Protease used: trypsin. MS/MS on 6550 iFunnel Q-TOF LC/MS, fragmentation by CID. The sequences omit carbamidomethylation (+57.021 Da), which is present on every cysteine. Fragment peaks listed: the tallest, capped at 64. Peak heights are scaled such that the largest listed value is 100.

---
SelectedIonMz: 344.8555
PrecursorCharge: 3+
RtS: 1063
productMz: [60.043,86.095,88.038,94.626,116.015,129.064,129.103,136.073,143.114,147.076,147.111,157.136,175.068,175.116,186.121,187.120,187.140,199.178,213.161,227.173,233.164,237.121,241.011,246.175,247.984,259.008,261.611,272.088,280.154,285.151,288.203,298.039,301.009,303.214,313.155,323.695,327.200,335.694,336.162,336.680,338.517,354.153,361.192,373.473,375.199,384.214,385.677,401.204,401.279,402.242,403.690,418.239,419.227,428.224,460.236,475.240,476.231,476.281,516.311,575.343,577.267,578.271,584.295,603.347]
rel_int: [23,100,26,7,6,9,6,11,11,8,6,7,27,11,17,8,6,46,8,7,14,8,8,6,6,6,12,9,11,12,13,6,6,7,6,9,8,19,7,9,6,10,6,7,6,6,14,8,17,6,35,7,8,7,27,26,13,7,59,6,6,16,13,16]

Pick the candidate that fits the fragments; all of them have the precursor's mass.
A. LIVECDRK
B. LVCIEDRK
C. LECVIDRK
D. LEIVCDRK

It's A: LIVECDRK. How many b and y ions match? 7 for A, 5 for B, 4 for C and 5 for D.

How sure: 98%
Matched peaks: {"L/I immonium": 86.095, "D immonium": 88.038, "y1-18": 129.103, "y1": 147.111, "a2": 199.178, "b2": 227.173, "y2": 303.214, "y6^2": 403.690, "y3": 418.239, "y7^2": 460.236, "y4": 578.271}